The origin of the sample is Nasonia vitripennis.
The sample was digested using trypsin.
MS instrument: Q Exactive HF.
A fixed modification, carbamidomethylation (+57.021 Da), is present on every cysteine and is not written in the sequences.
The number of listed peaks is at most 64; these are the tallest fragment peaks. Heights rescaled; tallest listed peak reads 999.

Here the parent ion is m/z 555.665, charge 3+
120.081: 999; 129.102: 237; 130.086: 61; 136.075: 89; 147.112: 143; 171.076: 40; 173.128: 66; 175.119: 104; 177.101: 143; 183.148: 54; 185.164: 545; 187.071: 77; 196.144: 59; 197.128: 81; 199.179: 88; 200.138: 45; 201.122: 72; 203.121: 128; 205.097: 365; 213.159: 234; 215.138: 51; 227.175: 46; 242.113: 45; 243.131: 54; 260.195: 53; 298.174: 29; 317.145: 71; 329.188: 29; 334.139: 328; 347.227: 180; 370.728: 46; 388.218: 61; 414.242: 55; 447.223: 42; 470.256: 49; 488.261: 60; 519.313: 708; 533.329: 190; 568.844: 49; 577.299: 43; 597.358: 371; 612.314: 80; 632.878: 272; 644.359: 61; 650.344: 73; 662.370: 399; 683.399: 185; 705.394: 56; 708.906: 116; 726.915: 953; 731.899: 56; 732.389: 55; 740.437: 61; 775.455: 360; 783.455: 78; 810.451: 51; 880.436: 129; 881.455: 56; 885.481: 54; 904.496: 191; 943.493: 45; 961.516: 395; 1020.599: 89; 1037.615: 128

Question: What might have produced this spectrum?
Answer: VLSTAGVPLSPGAALRR
Est. probability: 99%

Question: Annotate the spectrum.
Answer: 175.119 y(1) | 185.164 a(2) | 213.159 b(2) | 242.113 internal SPG | 298.174 internal PLS | 317.145 internal STAG | 370.728 y(7)++ | 414.242 y(8)++ | 519.313 y(10)++ | 568.844 y(11)++ | 597.358 y(12)++ | 632.878 y(13)++ | 683.399 y(14)++ | 726.915 y(15)++ | 783.455 y(16)++ | 810.451 y(8)-NH3 | 1020.599 y(10)-NH3 | 1037.615 y(10)
Another precursor seems to contribute: FGEIESVSIK, 2+, precursor 554.80. Ions: 147.112 y(1) | 205.097 b(2) | 260.195 y(2) | 334.139 b(3) | 347.227 y(3) | 447.223 b(4) | 533.329 y(5) | 662.370 y(6) | 775.455 y(7) | 904.496 y(8) | 961.516 y(9)